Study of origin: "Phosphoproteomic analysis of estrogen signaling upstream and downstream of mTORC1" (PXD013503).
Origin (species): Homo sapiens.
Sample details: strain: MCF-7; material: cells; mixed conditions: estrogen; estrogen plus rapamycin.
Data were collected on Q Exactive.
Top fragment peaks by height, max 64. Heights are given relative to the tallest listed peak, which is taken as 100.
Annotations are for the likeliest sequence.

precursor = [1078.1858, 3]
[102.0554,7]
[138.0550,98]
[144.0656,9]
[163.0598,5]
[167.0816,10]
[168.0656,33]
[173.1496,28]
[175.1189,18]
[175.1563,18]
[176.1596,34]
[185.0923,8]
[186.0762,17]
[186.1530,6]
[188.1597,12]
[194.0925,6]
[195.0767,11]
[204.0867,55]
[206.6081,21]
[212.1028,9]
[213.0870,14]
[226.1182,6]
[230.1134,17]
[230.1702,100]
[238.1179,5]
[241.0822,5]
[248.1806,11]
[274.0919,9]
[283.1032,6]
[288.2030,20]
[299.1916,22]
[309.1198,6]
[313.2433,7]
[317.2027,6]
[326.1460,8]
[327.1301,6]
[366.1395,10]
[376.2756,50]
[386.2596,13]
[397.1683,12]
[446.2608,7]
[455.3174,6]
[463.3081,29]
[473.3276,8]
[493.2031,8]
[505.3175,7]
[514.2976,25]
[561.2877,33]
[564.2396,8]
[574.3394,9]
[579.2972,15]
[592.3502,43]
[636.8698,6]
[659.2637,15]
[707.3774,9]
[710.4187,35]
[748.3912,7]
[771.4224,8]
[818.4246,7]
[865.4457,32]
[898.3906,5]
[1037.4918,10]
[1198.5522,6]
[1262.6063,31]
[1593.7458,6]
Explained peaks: tag ion (230.1702), y1 (376.2756), y3 (592.3502), b3-H3PO4 (561.2877), y6 (865.4457), y10 (1262.6063), y2 (463.3081), b3 (659.2637), b1 (397.1683), y8 (1037.4918), y3-H2O (574.3394), y4 (707.3774), b11-H3PO4 2+ (771.4224), imm E (102.0554), b2-H3PO4 (446.2608), b6-H3PO4 (818.4246), y13 (1593.7458), b8-H3PO4 2+ (636.8698), b6-H2O (898.3906)
Match: (+229.16)-S(+79.97)FDLGSPK(+229.16)PGDETTPQGDSADESK(+229.16) (prob. 0.95)
Mods: a TMT 6/10/11-plex tag on the N-terminus, phosphorylation on S1, a TMT 6/10/11-plex tag on K8 and a TMT 6/10/11-plex tag on K24; Chemical formula: C126[13C]12H218N30[15N]3O53P; Calculated mass: 3231.5429 Da; Matched intensity: 38%; Backbone bonds with an ion: 10 of 23; Residues whose order the peaks leave open: F2-D3, L4-D11, E12-T14, P15-Q16, G17-D18, S19-A20